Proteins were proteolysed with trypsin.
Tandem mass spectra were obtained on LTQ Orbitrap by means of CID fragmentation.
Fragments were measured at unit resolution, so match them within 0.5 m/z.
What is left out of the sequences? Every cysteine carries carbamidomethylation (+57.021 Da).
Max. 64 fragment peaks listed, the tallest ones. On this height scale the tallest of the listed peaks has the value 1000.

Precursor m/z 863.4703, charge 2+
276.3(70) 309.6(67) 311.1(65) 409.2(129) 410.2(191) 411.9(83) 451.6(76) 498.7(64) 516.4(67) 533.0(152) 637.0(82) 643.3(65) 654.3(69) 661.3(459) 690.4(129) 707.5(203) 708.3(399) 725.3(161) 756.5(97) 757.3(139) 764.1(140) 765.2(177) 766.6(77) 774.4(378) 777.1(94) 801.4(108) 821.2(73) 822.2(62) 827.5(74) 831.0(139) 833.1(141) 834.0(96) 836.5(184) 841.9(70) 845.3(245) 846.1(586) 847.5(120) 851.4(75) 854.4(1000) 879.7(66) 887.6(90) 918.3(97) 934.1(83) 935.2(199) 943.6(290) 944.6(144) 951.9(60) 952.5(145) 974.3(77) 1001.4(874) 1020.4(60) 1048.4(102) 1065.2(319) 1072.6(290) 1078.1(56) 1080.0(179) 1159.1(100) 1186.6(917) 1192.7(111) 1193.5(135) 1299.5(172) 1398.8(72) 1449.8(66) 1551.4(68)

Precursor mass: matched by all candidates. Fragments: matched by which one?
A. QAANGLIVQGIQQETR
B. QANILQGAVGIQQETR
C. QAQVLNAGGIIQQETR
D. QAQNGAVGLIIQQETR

The answer is C. Matched b and y ions per candidate: 11 for A, 14 for B, 18 for C and 12 for D.

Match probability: 0.99
Peaks accounted for: 276.3: y2, 311.1: b3-NH3, 409.2: b4-H2O, 410.2: b4-NH3, 516.4: y4-NH3, 643.3: y5-H2O, 654.3: b6, 661.3: y5, 707.5: b7-H2O, 708.3: b7-NH3, 725.3: b7, 757.3: y6-NH3, 764.1: y14²⁺, 774.4: y6, 854.4: parent-H2O²⁺, 887.6: y7, 952.5: b10, 1001.4: y9, 1048.4: b11-NH3, 1072.6: y10, 1186.6: y11, 1193.5: b12, 1299.5: y12, 1398.8: y13